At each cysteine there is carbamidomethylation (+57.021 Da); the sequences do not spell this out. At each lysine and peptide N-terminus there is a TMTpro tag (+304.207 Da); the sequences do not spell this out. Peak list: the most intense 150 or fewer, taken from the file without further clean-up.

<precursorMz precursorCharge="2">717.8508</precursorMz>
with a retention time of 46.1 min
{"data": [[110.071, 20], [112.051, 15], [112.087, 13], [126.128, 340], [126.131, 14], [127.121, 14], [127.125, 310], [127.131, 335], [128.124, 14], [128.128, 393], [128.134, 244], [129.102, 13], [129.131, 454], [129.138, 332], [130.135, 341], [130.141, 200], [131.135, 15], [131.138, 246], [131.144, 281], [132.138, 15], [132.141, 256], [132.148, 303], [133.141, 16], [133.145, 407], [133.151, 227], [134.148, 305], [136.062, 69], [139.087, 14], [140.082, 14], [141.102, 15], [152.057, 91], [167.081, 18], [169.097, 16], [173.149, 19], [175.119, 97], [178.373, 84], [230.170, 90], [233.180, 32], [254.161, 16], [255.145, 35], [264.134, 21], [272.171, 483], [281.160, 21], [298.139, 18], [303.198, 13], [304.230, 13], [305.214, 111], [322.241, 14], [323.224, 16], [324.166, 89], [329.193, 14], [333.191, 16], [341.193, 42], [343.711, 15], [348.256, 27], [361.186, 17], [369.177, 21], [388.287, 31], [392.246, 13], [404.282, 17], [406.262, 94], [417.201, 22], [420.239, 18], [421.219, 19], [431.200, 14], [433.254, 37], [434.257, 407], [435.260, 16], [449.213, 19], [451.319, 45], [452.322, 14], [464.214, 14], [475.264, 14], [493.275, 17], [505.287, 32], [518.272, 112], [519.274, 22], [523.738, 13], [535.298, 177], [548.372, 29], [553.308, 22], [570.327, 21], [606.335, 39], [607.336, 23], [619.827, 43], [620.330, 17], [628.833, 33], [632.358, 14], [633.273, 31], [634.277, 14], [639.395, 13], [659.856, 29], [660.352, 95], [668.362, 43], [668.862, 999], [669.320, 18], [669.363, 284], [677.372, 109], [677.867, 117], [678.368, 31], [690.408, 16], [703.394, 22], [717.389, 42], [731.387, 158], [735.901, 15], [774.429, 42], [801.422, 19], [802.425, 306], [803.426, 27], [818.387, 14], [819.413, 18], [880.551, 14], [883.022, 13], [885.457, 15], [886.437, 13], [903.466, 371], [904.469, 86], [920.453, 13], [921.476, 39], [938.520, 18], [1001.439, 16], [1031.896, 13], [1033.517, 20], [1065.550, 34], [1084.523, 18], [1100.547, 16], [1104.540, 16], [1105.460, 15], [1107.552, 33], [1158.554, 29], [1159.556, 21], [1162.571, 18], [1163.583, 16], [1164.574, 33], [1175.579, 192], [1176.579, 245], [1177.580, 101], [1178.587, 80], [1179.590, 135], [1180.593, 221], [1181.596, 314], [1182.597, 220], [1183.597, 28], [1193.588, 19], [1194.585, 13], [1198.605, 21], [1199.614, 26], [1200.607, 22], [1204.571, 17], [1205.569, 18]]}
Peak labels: 175.119: y1 +R, 272.171: y2 +P, 633.273: y5 +PPS[Phospho], 1001.439: y9, 434.257: b1 +E, 660.352: b3 +PE, 731.387: b4 +A, 802.425: b5 +A, 254.161: y2-H2O, 255.145: y2-NH3, 341.193: y3-H3PO4, 535.298: y5-H3PO4, 606.335: y6-H3PO4, 677.372: y7-H3PO4, 903.466: y9-H3PO4, 1065.550: b8-H3PO4, 406.262: a1, 632.358: a3, 703.394: a4, 774.429: a5, 668.862: parent-H3PO4^2, 141.102: int(AP-CO), 169.097: int(AP), 298.139: int(PEA), 369.177: int(PEAA), 112.087: immonium R-NH3, 305.214: whole tag, 126.128: reporter ion, 126.131: reporter ion, 127.121: reporter ion, 127.125: reporter ion, 127.131: reporter ion, 128.124: reporter ion, 128.128: reporter ion, 128.134: reporter ion, 129.131: reporter ion, 129.138: reporter ion, 130.135: reporter ion, 130.141: reporter ion, 131.135: reporter ion, 131.138: reporter ion, 131.144: reporter ion, 132.138: reporter ion, 132.141: reporter ion, 132.148: reporter ion, 133.141: reporter ion, 133.145: reporter ion, 133.151: reporter ion, 134.148: reporter ion, 435.260: b1 iso1, 607.336: y6-H3PO4 iso1, 634.277: y5 iso1, 669.363: parent-H3PO4^2 iso1, 803.426: b5 iso1, 904.469: y9-H3PO4 iso1
Best hit: EPEAAPPS[Phospho]PR (99%)
Calculated mass: 1433.6877 Da | Precursor mass error: -0.4 ppm | Cleavages seen: 6 of 9 | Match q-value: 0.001 | Source protein: DNA excision repair protein ERCC-5 (Ercc5, P35689) | Protein's organism: Mus musculus | Order taken from the database: P2-E3, P6-S8

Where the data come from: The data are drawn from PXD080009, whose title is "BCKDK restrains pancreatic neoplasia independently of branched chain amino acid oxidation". The biological material was derived from Mus musculus. Sample conditions: material: pancreas tissue; extract: phosphopeptide enrichment (Fe-NTA). Protein cleavage by trypsin. Fragmentation by HCD; spectra measured on Orbitrap Fusion Lumos.